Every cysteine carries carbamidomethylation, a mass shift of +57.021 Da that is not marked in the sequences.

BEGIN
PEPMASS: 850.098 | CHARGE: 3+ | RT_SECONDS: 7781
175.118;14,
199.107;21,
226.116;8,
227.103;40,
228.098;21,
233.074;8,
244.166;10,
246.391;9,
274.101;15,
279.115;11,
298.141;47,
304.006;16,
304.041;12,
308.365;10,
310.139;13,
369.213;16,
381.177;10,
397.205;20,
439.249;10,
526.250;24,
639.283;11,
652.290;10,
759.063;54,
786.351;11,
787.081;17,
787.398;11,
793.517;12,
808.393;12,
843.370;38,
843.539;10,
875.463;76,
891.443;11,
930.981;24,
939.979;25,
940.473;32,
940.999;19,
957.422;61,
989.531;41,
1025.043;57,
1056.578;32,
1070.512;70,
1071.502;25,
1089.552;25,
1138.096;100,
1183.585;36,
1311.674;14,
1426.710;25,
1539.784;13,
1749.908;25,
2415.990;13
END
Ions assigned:
y1+ 175.12
internal TP 199.11
internal PE 227.10
b3+ 274.10
internal MF 279.12
internal PEAV 397.21
internal VEPL 439.25
internal PEAVE 526.25
y5+ 639.28
b7-H2O+ 652.29
y20+++ 759.06
y6+ 786.35
y7+ 843.37
y15++ 875.46
y16-H2O++ 930.98
y16++ 939.98
y16++ iso1 940.47
y8+ 957.42
y17++ 989.53
y18++ 1025.04
y9+ 1070.51
y19++ 1089.55
y20++ 1138.10
y10+ 1183.59
y11+ 1311.67
y12+ 1426.71
y13+ 1539.78
y15+ 1749.91
Possible sequences:
- DGTPEAVEPLLDKIINGFGEMFR (confidence 99%)
Calculated monoisotopic mass: 2547.2679 Da; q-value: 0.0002; Protein match: Molybdenum cofactor biosynthesis protein B (moaB, A0A9E4N6J8); Location: 84-106

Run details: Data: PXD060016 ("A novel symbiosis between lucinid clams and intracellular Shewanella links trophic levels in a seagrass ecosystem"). Experimental condition: organism: Loripes orbiculatus with symbionts (Candidatus Thiodiazotropha taylori, Shewanella sp.); material: gill tissue; setting: intertidal seagrass sediment. Protease used: trypsin. Precursors were fragmented using HCD; instrument: Q Exactive HF.